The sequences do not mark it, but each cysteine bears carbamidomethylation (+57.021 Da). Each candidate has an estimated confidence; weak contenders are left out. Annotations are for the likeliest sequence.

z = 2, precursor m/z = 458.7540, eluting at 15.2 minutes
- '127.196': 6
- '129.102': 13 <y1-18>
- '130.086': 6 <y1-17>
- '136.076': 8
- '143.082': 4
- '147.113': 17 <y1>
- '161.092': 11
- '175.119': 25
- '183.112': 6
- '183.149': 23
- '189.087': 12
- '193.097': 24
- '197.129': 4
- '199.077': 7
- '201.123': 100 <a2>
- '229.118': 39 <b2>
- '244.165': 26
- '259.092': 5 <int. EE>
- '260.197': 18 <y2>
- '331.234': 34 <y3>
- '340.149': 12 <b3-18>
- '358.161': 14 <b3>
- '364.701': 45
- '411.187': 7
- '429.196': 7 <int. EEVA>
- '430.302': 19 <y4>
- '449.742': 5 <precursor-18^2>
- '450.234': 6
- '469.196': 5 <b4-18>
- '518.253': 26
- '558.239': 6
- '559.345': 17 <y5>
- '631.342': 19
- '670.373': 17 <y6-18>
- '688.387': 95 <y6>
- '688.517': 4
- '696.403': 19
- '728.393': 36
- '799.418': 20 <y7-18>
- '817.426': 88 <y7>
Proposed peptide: VEEEVALK, near certain, 98%
PTMs: none
Chemical formula: C40H69N9O15
Calculated monoisotopic mass: 915.4913 Da
Precursor error: +2.3 ppm
Cleavages seen: 7 of 7
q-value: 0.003
Source protein: Serine/threonine-protein phosphatase (Ppp3ca, A0A2B4RUF1)
Position in protein: 53-60
Species: Stylophora pistillata
Neutral mass: 915.493 Da
Residues the ladder does not order: none

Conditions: The digesting enzyme was trypsin. Peptide fragmentation: HCD.